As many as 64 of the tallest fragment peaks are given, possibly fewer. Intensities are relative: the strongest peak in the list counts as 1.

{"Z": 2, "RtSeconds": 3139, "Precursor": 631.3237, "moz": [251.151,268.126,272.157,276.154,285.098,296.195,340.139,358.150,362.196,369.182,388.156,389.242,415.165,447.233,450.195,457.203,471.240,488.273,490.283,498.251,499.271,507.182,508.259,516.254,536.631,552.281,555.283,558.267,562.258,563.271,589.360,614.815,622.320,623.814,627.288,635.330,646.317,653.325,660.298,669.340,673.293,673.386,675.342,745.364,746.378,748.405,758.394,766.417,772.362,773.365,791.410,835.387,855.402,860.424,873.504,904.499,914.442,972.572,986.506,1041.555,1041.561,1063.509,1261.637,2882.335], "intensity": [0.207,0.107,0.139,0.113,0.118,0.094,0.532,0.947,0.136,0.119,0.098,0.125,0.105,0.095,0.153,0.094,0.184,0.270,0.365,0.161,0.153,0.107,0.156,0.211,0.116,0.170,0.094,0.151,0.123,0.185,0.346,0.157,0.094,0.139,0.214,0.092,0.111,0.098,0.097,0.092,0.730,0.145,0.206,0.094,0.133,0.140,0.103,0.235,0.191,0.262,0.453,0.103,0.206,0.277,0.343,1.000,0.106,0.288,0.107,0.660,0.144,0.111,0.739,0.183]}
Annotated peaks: 276.154 [y2], 389.242 [y3], 490.283 [y4], 589.360 [y5], 791.410 [y7], 904.499 [y8], 1041.555 [y9], 358.150 [b3], 471.240 [b4], 558.267 [b5], 673.293 [b6], 772.362 [b7], 986.506 [b9], 340.139 [b3-H2O], 855.402 [b8-H2O], 622.320 [precursor-H2O(2+)], 1261.637 [precursor], 251.151 [HL internal]
Leading candidate: GYHLSDVTLEK, probability 99%
PTMs: none; Bond coverage: 8 of 10; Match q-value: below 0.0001; Protein's organism: Schizosaccharomyces pombe; Measured neutral mass: 1260.633 Da

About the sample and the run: The sample was prepared from Schizosaccharomyces pombe 927. The study identifies translational activators (Cbp7, Cbp8) and partners controlling Cytb and Cox1 synthesis in fission yeast mitochondria. cMyc-tagged Cbp7, Mrh5 and Ppr4 were immunoprecipitated from mitochondrial extracts, with an untagged wild type as control, and co-purifying proteins were identified by LC-MS/MS. Experimental condition: material: mitochondria; extract: anti-cMyc immunoprecipitate. The protease used was trypsin. Spectrometer: timsTOF Pro.